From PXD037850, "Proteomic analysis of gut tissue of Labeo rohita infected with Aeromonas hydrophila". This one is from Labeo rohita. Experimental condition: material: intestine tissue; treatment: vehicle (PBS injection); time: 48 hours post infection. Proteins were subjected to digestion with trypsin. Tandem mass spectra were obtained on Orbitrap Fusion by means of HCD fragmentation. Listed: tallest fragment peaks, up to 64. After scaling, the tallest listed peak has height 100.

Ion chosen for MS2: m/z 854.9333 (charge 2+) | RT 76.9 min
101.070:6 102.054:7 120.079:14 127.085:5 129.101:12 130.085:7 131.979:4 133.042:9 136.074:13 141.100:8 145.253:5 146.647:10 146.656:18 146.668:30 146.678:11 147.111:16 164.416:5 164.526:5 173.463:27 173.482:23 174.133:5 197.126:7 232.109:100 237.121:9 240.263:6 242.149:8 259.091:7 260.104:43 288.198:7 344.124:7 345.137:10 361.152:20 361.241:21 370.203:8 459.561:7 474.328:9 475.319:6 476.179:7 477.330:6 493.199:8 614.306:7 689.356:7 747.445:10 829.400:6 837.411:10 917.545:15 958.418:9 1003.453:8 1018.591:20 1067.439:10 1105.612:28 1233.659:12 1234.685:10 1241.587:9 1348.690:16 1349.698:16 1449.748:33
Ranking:
1) C[Carbamidomethyl]VTDQSTGLC[Carbamidomethyl]LLTIK	99%
Modified residues: carbamidomethylation on C1 and carbamidomethylation on C10
Elemental formula: C71H125N19O25S2
Mass error: -0.9 ppm
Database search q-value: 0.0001
Measured neutral mass: 1707.852 Da
Residues whose order the peaks leave open: C1-V2, G8-L9, C10-L11, T13-I14
Assignments:
101.070 6 imm Q
102.054 7 ?
120.079 14 ?
127.085 5 ?
129.101 12 y1-18
130.085 7 y1-17
131.979 4 ?
133.042 9 a1
136.074 13 ?
141.100 8 ?
145.253 5 ?
146.647 10 ?
146.656 18 ?
146.668 30 ?
146.678 11 ?
147.111 16 y1
164.416 5 ?
164.526 5 ?
173.463 27 ?
173.482 23 ?
174.133 5 ?
197.126 7 ?
232.109 100 a2
237.121 9 ?
240.263 6 ?
242.149 8 ?
259.091 7 ?
260.104 43 b2
288.198 7 ?
344.124 7 ?
345.137 10 int TDQ
361.152 20 b3
361.241 21 y3
370.203 8 ?
459.561 7 ?
474.328 9 y4
475.319 6 ?
476.179 7 b4
477.330 6 ?
493.199 8 ?
614.306 7 ?
689.356 7 ?
747.445 10 y6
829.400 6 ?
837.411 10 ?
917.545 15 y8
958.418 9 ?
1003.453 8 ?
1018.591 20 y9
1067.439 10 ?
1105.612 28 y10
1233.659 12 y11
1234.685 10 ?
1241.587 9 ?
1348.690 16 y12
1349.698 16 y12 iso1
1449.748 33 y13